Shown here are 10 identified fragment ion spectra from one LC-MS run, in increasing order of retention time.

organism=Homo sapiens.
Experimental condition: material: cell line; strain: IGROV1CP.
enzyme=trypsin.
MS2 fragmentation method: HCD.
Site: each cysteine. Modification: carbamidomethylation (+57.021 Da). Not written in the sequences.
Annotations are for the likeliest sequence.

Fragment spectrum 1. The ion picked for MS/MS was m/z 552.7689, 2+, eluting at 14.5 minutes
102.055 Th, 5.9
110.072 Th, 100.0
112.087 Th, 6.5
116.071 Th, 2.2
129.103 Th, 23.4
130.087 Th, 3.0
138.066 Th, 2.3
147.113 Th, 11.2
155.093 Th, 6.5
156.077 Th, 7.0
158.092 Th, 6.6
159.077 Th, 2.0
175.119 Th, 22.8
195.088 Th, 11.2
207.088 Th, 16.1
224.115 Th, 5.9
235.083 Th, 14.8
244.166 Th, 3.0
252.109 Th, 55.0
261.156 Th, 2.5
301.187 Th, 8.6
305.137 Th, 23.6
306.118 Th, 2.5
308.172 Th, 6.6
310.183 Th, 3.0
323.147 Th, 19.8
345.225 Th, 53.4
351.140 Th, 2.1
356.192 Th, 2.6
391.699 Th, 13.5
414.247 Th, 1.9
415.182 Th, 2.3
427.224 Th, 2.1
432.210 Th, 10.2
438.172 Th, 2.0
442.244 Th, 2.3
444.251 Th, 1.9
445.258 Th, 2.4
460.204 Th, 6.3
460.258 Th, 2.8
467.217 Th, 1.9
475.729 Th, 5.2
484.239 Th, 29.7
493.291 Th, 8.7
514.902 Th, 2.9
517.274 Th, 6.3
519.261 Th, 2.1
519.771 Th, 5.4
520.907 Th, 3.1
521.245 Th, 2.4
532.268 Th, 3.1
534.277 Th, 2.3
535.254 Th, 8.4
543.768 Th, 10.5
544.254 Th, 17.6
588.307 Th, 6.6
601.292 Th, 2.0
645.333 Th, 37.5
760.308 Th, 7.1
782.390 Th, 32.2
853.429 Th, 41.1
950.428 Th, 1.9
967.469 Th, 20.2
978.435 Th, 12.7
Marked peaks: [(175.119, "y1 +R"), (345.225, "y3 +GL"), (460.258, "y4 +N[Deamidated]"), (517.274, "y5 +G"), (588.307, "y6 +A"), (645.333, "y7 +G"), (782.390, "y8 +H"), (391.699, "y8^2+"), (853.429, "y9 +A"), (427.224, "y9^2+"), (967.469, "y10 +N"), (484.239, "y10^2+"), (252.109, "b2 +HN"), (323.147, "b3 +A"), (460.204, "b4 +H"), (760.308, "b8"), (158.092, "y1-NH3"), (442.244, "y4-H2O"), (475.729, "y10-NH3^2+"), (235.083, "b2-NH3"), (305.137, "b3-H2O"), (306.118, "b3-NH3"), (224.115, "a2"), (432.210, "a4"), (543.768, "p-H2O^2+"), (544.254, "p-NH3^2+"), (195.088, "int(HG)"), (110.072, "Imm-H"), (112.087, "Imm-R-NH3")]
Candidate: HNAHGAGN[Deamidated]GLR
Est. probability: 99%
Alternatives: n/a
Explained intensity: 77%
Bond coverage: 9 of 10
Protein: Protein phosphatase 1B (PPM1B, O75688)

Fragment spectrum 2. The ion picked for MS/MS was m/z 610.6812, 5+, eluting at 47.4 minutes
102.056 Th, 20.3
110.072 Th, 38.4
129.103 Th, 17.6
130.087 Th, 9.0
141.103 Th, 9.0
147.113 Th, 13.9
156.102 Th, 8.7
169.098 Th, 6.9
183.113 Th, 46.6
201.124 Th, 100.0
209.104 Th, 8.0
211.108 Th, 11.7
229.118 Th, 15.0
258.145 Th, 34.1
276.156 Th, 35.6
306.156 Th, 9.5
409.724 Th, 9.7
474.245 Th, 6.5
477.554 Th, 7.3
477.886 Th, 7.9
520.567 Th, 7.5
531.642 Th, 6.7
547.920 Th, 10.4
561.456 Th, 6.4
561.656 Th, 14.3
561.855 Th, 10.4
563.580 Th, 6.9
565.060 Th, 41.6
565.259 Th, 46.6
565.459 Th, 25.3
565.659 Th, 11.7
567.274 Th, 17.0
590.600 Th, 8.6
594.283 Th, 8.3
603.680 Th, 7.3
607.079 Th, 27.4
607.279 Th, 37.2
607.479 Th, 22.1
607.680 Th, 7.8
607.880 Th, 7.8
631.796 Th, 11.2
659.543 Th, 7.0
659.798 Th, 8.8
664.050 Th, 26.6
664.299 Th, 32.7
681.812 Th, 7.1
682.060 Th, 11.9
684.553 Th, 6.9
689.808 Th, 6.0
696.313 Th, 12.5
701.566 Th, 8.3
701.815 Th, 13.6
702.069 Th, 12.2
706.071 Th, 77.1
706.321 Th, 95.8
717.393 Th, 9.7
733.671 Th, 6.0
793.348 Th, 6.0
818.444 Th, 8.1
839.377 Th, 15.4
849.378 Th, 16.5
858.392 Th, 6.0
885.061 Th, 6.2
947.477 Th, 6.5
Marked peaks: [(147.113, "y1 +K"), (276.156, "y2 +E"), (717.393, "y6"), (818.444, "y7 +T"), (409.724, "y7^2+"), (947.477, "y8 +E"), (474.245, "y8^2+"), (567.274, "y10^2+ +GE"), (631.796, "y11^2+ +E"), (696.313, "y12^2+ +E"), (733.671, "y19^3+"), (839.377, "y22^3+ +STE"), (885.061, "y23^3+ +H"), (565.060, "y25^5+ +PA"), (229.118, "b2 +EV"), (129.103, "y1-H2O"), (130.087, "y1-NH3"), (258.145, "y2-H2O"), (211.108, "b2-H2O"), (102.056, "a1"), (201.124, "a2"), (607.079, "p-H2O^5+"), (607.279, "p-NH3^5+"), (306.156, "int(PAH)"), (110.072, "Imm-H"), (565.259, "y25^5+ 13C"), (565.459, "y25^5+ 13C2"), (565.659, "y25^5+ 13C3"), (607.479, "p-NH3^5+ 13C"), (607.680, "p-NH3^5+ 13C2"), (607.880, "p-NH3^5+ 13C3")]
Candidate: EVPAHSTEVGRDHNEEEGEETGLRDEK
Est. probability: 90%
Alternatives: n/a
Explained intensity: 55%
Bond coverage: 12 of 26
Protein: Leucine-rich repeat flightless-interacting protein 1 (LRRFIP1, Q32MZ4)

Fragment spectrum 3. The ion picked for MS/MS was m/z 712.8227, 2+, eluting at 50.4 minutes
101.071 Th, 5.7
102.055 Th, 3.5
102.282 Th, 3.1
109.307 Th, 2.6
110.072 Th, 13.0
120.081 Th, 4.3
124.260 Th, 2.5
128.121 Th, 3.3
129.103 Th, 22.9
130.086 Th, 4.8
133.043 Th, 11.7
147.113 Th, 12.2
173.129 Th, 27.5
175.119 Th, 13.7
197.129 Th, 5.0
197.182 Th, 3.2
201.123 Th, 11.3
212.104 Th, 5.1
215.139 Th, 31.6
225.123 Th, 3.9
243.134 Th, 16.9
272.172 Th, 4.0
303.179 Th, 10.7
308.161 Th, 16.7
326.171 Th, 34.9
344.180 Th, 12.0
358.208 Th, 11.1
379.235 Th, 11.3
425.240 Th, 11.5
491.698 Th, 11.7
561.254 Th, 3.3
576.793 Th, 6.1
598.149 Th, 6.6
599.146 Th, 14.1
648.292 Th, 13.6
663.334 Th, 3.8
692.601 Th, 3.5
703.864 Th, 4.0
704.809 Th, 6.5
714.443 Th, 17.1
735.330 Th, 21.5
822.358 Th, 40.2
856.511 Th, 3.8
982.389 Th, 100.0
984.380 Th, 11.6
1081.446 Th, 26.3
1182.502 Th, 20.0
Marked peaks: [(175.119, "y1 +R"), (303.179, "y2 +Q"), (561.254, "y4 +EE"), (648.292, "y5 +S"), (735.330, "y6 +S"), (822.358, "y7 +S"), (982.389, "y8 +C"), (491.698, "y8^2+"), (1081.446, "y9 +V"), (1182.502, "y10 +T"), (243.134, "b2 +EL"), (344.180, "b3 +T"), (225.123, "b2-H2O"), (326.171, "b3-H2O"), (425.240, "b4-H2O"), (102.055, "a1"), (215.139, "a2"), (173.129, "int(TV-CO)"), (201.123, "int(TV)"), (101.071, "Imm-Q"), (133.043, "Imm-C(cam)")]
Candidate: ELTVCSSSEEQR
Est. probability: 99%
Alternatives: n/a
Explained intensity: 68%
Bond coverage: 9 of 11
Protein: Rho guanine nucleotide exchange factor 28 (ARHGEF28, Q8N1W1)

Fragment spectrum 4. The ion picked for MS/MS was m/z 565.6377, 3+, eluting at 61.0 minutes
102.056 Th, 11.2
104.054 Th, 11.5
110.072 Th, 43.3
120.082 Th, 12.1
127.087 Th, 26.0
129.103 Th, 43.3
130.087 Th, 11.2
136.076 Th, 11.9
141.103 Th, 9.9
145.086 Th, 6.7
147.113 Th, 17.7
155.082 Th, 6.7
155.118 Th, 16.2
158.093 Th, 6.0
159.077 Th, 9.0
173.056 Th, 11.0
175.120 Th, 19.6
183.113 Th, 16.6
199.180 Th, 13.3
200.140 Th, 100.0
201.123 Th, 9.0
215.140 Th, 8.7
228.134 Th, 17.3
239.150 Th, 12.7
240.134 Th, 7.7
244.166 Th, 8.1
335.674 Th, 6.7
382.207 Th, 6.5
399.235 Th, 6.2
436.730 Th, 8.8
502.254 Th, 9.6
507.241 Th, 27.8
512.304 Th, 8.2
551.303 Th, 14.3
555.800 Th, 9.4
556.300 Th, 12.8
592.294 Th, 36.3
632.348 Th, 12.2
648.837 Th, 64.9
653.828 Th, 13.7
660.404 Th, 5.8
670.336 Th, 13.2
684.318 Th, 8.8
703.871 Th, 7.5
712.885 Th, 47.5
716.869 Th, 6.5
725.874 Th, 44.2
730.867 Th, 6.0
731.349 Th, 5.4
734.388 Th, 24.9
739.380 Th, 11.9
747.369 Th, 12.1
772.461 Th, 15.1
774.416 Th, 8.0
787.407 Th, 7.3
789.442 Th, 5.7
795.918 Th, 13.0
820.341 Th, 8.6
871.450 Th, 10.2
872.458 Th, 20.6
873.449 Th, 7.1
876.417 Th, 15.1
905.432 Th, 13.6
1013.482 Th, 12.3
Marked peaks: [(147.113, "y1 +K"), (632.348, "y5"), (747.369, "y6 +D"), (876.417, "y7 +E"), (1013.482, "y8 +H"), (507.241, "y8^2+"), (592.294, "y10^2+ +GI"), (648.837, "y11^2+ +L"), (712.885, "y12^2+ +K"), (399.235, "b3 +[Carbamyl]-NIK"), (129.103, "y1-H2O"), (130.087, "y1-NH3"), (382.207, "b3-NH3"), (102.056, "Imm-E"), (110.072, "Imm-H")]
Candidate: [Carbamyl]-NIKLGIHEDSQNRK
Est. probability: 95%
Alternatives: n/a
Explained intensity: 36%
Bond coverage: 8 of 13
Protein: Heat shock protein HSP 90-alpha (HSP90AA1, P07900)

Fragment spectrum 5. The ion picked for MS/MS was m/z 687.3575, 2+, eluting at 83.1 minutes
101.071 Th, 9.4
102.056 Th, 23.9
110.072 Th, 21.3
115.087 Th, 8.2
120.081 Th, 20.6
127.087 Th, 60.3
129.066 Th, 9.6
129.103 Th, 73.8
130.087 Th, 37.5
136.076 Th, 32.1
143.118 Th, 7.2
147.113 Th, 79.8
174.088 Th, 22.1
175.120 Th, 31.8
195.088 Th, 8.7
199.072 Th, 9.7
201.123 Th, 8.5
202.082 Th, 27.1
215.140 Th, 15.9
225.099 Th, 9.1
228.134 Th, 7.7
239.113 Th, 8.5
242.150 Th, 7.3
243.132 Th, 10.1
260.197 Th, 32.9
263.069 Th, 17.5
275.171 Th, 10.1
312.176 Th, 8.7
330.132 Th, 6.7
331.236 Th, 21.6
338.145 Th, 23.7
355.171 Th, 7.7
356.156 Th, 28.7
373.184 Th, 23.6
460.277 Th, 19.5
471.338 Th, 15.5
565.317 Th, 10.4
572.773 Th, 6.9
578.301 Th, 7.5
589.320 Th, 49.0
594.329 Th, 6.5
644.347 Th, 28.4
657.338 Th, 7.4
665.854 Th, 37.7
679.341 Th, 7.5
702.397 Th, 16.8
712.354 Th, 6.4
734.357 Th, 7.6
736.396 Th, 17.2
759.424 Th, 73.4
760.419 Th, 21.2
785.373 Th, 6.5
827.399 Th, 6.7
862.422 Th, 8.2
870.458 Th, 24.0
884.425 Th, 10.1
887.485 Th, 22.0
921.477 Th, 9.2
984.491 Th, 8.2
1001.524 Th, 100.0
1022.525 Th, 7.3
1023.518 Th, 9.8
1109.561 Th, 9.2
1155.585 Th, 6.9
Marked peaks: [(147.113, "y1 +K"), (260.197, "y2 +L"), (331.236, "y3 +A"), (460.277, "y4 +E"), (589.320, "y5 +E"), (759.424, "y7 +GI"), (887.485, "y8 +Q"), (1001.524, "y9 +N"), (565.317, "y10^2+ +K"), (373.184, "b3 +[Carbamyl]-NSK"), (129.103, "y1-H2O"), (130.087, "y1-NH3"), (870.458, "y8-NH3"), (355.171, "b3-H2O"), (356.156, "b3-NH3"), (215.140, "int(IE-CO)"), (243.132, "int(IE)"), (330.132, "int(EEA)"), (101.071, "Imm-Q"), (102.056, "Imm-E")]
Candidate: [Carbamyl]-NSKNQGIEEALK
Est. probability: 95%
Alternatives: n/a
Explained intensity: 52%
Bond coverage: 9 of 11
Protein: Vinculin (VCL, P18206)

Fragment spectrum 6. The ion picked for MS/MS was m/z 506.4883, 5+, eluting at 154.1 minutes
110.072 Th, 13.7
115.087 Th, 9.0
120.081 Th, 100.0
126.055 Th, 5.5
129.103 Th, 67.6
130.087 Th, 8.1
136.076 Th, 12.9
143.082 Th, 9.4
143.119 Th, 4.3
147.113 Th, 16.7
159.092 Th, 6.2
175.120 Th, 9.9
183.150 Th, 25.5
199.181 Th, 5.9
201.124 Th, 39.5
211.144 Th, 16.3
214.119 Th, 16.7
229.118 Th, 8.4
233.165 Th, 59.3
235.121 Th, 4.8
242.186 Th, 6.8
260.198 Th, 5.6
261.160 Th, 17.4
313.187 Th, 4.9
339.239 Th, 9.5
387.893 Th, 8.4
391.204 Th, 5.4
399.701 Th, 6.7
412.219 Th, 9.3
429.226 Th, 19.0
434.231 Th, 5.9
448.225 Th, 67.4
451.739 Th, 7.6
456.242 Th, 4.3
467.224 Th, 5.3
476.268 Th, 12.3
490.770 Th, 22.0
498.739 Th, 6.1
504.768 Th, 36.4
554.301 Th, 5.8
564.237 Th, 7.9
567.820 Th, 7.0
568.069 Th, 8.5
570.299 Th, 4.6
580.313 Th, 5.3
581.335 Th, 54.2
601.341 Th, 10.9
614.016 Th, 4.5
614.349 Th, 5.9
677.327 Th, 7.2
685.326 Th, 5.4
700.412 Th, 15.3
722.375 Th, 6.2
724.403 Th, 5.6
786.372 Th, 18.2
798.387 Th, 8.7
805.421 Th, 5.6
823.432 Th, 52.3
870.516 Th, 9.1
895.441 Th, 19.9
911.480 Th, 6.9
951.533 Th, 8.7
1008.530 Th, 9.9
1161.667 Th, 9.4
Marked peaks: [(147.113, "y1 +K"), (260.198, "y2 +I"), (823.432, "y7"), (412.219, "y7^2+"), (951.533, "y8 +K"), (476.268, "y8^2+"), (1161.667, "y10 +PL"), (581.335, "y10^2+"), (387.893, "y10^3+"), (614.016, "y17^3+"), (724.403, "y20^3+ +PPH"), (261.160, "b2 +FL"), (129.103, "y1-H2O"), (130.087, "y1-NH3"), (242.186, "y2-H2O"), (580.313, "y5-NH3"), (805.421, "y7-H2O"), (233.165, "a2"), (339.239, "int(PLK)"), (429.226, "int(PPPH)"), (467.224, "int(PPSAN)"), (677.327, "int(PEEHAI)"), (110.072, "Imm-H"), (120.081, "Imm-F"), (614.349, "y17^3+ 13C")]
Candidate: FLPPPHPPSANLVPLKPEEHAIK
Est. probability: 90%
Alternatives: n/a
Explained intensity: 52%
Bond coverage: 8 of 22
Protein: Macrophage-stimulating protein receptor (MST1R, Q04912)

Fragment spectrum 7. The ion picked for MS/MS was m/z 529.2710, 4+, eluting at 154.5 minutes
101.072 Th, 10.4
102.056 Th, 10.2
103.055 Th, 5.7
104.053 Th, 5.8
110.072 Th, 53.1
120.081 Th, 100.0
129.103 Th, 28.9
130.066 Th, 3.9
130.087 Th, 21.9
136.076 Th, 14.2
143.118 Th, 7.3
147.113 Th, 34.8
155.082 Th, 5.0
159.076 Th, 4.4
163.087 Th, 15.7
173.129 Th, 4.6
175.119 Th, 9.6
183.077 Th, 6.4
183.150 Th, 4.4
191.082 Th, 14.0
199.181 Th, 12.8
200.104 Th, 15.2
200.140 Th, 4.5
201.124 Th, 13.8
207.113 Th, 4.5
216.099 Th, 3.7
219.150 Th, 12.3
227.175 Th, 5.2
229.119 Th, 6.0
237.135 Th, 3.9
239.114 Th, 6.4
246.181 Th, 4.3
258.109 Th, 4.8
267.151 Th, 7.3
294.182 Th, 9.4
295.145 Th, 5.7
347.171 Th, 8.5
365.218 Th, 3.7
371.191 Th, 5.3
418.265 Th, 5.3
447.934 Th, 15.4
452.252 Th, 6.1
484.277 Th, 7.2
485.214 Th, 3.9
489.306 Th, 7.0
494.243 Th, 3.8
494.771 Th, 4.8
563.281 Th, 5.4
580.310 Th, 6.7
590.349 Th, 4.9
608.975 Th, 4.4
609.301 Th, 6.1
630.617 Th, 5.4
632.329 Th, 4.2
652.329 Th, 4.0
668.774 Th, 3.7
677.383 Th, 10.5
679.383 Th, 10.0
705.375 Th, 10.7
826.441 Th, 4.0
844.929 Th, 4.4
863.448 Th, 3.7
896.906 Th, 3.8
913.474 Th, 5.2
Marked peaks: [(147.113, "y1 +K"), (294.182, "y2 +F"), (365.218, "y3 +A"), (452.252, "y4 +S"), (580.310, "y5 +Q"), (679.383, "y6 +V"), (826.441, "y7 +F"), (913.474, "y8 +S"), (632.329, "y12^2+"), (608.975, "y17^3+"), (191.082, "b1 +[Carbamyl]-F"), (129.103, "y1-H2O"), (130.087, "y1-NH3"), (163.087, "a1"), (159.076, "int(SA)"), (216.099, "int(QS)"), (237.135, "int(VH)"), (239.114, "int(HT)"), (101.072, "Imm-Q"), (110.072, "Imm-H"), (120.081, "Imm-F")]
Candidate: [Carbamyl]-FVHTSVHGVGHSFVQSAFK
Est. probability: 99%
Alternatives: n/a
Explained intensity: 54%
Bond coverage: 11 of 18
Protein: Phosphopentomutase (PGM2, Q96G03)

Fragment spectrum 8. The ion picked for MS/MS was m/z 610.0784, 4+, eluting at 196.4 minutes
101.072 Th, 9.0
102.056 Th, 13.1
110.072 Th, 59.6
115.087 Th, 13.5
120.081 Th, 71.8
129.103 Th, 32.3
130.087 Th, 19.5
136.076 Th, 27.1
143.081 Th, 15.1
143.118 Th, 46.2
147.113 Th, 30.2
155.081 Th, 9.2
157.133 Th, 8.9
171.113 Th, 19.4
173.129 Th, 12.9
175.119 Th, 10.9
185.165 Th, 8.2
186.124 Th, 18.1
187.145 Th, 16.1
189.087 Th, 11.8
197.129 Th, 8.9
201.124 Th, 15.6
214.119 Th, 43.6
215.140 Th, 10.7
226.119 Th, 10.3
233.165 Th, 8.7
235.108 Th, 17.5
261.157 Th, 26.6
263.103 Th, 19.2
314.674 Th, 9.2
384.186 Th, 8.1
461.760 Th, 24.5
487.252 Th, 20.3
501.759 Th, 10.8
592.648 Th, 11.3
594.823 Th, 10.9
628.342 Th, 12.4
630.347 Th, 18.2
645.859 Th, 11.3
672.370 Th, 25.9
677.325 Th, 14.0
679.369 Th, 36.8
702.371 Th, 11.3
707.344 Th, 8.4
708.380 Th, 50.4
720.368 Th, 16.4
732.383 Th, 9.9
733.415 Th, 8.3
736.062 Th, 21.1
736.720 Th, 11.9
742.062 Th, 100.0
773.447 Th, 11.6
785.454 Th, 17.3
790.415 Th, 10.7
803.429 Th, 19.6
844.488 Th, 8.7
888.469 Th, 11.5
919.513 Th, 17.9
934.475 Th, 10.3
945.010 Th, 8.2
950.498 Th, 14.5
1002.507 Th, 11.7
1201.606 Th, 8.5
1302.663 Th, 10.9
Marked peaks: [(147.113, "y1 +K"), (261.157, "y2 +N"), (487.252, "y4 +PE"), (672.370, "y6 +GK"), (785.454, "y7 +I"), (461.760, "y8^2+ +H"), (645.859, "y12^2+"), (888.469, "y16^2+"), (592.648, "y16^3+"), (945.010, "y17^2+ +L"), (630.347, "y17^3+"), (679.369, "y18^3+ +F"), (708.380, "y19^3+ +S"), (742.062, "y20^3+ +T"), (214.119, "b2 +[Carbamyl]-GI"), (129.103, "y1-H2O"), (130.087, "y1-NH3"), (384.186, "b4-H2O"), (186.124, "a2"), (143.118, "int(GL-CO)"), (155.081, "int(PG)"), (171.113, "int(GL)"), (187.145, "int(IT-CO)"), (189.087, "int(TS)"), (197.129, "int(IT-H2O)"), (215.140, "int(IT)"), (235.108, "int(SF)"), (102.056, "Imm-E"), (110.072, "Imm-H"), (120.081, "Imm-F")]
Candidate: [Carbamyl]-GITSFLVDRDTPGLHIGKPENK
Est. probability: 99%
Alternatives: n/a
Explained intensity: 65%
Bond coverage: 12 of 21
Protein: Short/branched chain specific acyl-CoA dehydrogenase, mitochondrial (ACADSB, P45954)

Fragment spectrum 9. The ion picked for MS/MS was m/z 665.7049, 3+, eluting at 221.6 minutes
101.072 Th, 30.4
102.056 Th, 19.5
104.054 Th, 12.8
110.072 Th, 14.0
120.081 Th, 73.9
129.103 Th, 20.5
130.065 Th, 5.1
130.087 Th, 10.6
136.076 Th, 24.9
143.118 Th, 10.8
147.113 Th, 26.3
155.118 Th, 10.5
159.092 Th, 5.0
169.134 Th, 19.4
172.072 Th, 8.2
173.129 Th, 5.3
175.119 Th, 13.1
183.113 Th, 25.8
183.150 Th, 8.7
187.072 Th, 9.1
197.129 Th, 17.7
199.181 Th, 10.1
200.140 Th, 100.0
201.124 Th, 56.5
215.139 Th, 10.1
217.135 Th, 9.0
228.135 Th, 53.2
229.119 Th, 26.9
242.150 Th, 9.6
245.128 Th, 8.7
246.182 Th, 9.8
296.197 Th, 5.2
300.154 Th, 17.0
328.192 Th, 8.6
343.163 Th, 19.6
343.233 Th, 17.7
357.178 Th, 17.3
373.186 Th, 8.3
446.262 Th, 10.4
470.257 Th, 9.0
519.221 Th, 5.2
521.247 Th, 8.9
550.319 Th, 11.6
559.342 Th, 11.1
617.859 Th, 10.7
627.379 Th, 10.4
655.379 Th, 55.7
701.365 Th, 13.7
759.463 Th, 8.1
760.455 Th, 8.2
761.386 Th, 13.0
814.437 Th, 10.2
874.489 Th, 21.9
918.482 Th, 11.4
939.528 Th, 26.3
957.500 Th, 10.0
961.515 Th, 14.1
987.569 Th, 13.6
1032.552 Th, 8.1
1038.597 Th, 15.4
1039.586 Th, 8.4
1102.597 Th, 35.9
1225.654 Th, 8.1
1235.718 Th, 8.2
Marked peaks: [(147.113, "y1 +K"), (246.182, "y2 +V"), (343.233, "y3 +P"), (655.379, "y6 +PSQ"), (328.192, "y6^2+"), (939.528, "y9 +GNL"), (1038.597, "y10 +V"), (617.859, "y12^2+ +PV"), (229.119, "b2 +DL"), (357.178, "b3 +Q"), (470.257, "b4 +L"), (761.386, "b7 +SGF"), (957.500, "b9 +PV"), (129.103, "y1-H2O"), (130.087, "y1-NH3"), (201.124, "a2"), (296.197, "int(PVV)"), (101.072, "Imm-Q"), (120.081, "Imm-F")]
Candidate: DLQLSGFPVVGNLPSQPVK
Est. probability: 99%
Alternatives: n/a
Explained intensity: 39%
Bond coverage: 10 of 18
Protein: Vasculin (GPBP1, Q86WP2)

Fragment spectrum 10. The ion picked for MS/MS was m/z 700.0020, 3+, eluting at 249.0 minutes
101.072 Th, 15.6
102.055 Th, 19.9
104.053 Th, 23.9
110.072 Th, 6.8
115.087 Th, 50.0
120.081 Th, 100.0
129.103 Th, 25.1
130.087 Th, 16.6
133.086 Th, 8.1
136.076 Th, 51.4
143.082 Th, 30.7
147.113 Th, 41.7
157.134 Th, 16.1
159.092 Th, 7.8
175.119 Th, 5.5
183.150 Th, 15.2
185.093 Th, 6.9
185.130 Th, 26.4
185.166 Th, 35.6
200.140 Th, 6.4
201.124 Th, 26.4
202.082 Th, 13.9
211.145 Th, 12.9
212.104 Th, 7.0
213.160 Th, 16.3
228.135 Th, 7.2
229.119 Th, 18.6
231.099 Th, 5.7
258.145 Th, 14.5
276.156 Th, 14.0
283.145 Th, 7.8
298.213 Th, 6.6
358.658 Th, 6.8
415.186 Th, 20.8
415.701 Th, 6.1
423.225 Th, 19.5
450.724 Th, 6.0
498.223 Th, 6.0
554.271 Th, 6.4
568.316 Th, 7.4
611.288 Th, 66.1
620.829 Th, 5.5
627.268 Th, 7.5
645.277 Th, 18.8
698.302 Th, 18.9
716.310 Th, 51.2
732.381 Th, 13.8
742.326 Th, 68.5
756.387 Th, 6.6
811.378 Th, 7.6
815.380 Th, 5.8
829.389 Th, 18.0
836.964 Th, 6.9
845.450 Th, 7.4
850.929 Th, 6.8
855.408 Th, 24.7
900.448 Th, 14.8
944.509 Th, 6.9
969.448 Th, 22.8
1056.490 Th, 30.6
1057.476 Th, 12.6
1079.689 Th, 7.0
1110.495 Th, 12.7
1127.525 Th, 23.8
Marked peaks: [(147.113, "y1 +K"), (276.156, "y2 +E"), (423.225, "y3 +F"), (554.271, "y4 +M"), (611.288, "y5 +G"), (742.326, "y6 +M"), (855.408, "y7 +L"), (969.448, "y8 +N"), (1056.490, "y9 +S"), (1127.525, "y10 +A"), (143.082, "b1 +[Carbamyl]-V"), (129.103, "y1-H2O"), (130.087, "y1-NH3"), (258.145, "y2-H2O"), (1110.495, "y10-NH3"), (115.087, "a1"), (157.134, "int(AL-CO)"), (185.093, "int(PS)"), (185.130, "int(AL)"), (200.140, "int(NL-CO)"), (202.082, "int(SN)"), (228.135, "int(NL)"), (231.099, "int(TE)"), (415.186, "int(PSTE)"), (645.277, "int(PSTETE)"), (102.055, "Imm-E"), (104.053, "Imm-M"), (120.081, "Imm-F")]
Candidate: [Carbamyl]-VPSTETEALASNLMGMFEK
Est. probability: 99%
Alternatives: n/a
Explained intensity: 61%
Bond coverage: 11 of 18
Protein: Rab GDP dissociation inhibitor alpha (GDI1, P31150)